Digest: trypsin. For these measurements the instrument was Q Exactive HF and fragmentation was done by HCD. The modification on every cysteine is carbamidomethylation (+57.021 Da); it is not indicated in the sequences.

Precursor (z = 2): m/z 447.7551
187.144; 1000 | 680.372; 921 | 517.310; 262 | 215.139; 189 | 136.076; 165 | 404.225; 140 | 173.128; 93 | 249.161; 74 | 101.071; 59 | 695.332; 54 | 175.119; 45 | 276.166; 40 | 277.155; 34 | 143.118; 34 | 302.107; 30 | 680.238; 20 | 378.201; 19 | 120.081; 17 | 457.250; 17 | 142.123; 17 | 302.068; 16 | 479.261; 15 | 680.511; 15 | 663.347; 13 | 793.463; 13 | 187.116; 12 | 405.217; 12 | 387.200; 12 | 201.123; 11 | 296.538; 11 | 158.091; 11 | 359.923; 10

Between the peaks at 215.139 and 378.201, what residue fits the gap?
Measured gap 163.062 versus residue mass 163.063: a match to tyrosine (Y).

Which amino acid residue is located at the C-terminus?
R, that is, arginine.

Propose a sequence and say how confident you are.
TLYLQTR
Confidence in the match: 0.99

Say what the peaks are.
101.071 (immonium Q), 136.076 (immonium Y), 158.091 (y1-17), 175.119 (y1), 187.144 (a2), 215.139 (b2), 249.161 (internal-LY-28), 276.166 (y2), 277.155 (internal-LY), 378.201 (b3), 387.200 (y3-17), 404.225 (y3), 517.310 (y4), 663.347 (y5-17), 680.372 (y5), 793.463 (y6)

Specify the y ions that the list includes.
y1, y2, y3, y4, y5 and y6.

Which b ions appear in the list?
b2 and b3.